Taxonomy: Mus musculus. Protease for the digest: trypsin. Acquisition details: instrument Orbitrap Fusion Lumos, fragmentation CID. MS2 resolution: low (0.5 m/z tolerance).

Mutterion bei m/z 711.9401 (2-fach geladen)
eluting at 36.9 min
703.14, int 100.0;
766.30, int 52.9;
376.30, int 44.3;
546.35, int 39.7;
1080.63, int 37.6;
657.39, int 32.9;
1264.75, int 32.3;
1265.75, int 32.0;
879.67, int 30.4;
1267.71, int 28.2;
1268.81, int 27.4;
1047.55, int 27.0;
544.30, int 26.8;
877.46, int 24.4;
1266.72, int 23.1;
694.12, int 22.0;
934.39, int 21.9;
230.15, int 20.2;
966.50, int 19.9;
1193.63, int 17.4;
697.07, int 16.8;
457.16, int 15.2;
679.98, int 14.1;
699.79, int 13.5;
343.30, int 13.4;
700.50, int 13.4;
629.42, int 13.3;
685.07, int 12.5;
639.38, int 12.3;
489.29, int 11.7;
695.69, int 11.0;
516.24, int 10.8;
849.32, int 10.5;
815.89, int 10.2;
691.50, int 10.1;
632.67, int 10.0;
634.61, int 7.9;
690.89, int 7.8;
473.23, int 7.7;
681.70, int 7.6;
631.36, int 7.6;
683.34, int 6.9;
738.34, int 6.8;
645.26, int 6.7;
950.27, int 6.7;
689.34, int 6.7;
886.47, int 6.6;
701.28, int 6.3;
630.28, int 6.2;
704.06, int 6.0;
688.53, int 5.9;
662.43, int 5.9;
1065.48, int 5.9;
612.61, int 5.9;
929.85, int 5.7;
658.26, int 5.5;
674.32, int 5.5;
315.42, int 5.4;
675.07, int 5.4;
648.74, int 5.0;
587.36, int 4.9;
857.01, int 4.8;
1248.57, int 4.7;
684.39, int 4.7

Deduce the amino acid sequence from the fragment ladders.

In neutral form, the 2+ precursor at m/z 711.9401 has a mass of 1421.866 Da.

With water plus a proton (19.018) as the starting point, the y ladder from the C-terminus reads:
y1 376.30: +357.28 = K(+229.16)
y2 489.29: +112.99 = L/I
y3 546.35: +57.06 = G
y5 766.30: +219.95 = a mass that would fit G + Y
y6 879.67: +113.37 = L/I
y7 966.50: +86.83 = S
y8 1080.63: +114.13 = N
How far from the last y ion to MH+? 342.24 = L/I with the terminal +229.16

b series | from N-terminus | start H+ (1.007):
b1 343.30: +342.29 = L/I with the terminal +229.16
b2 457.16: +113.86 = N
b3 544.30: +87.14 = S
b4 657.39: +113.09 = L/I
b6 877.46: +220.07 = a mass that would fit G + Y
b7 934.39: +56.93 = G
b8 1047.55: +113.16 = L/I
The whole peptide (MH+ - H2O) lies 357.31 above the last b ion, matching K(+229.16)

Result: [TMT6plex]-LNSL<220.07>GLK[TMT6plex], incomplete where a mass is shown. L is written for L/I.

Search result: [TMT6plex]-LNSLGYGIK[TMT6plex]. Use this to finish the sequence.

220.07 Da is GY, whose residues add up to 220.085.
Total: 1421.865 Da calculated, 1421.866 Da from the precursor.

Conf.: 99%
Annotation:
* 376.30 = y1
* 489.29 = y2
* 546.35 = y3
* 766.30 = y5
* 879.67 = y6
* 966.50 = y7
* 1080.63 = y8
* 343.30 = b1
* 457.16 = b2
* 544.30 = b3
* 657.39 = b4
* 877.46 = b6
* 934.39 = b7
* 1047.55 = b8
* 639.38 = b4-H2O
* 315.42 = a1
* 516.24 = a3
* 629.42 = a4
* 703.14 = precursor-H2O++
* 658.26 = b4 isotope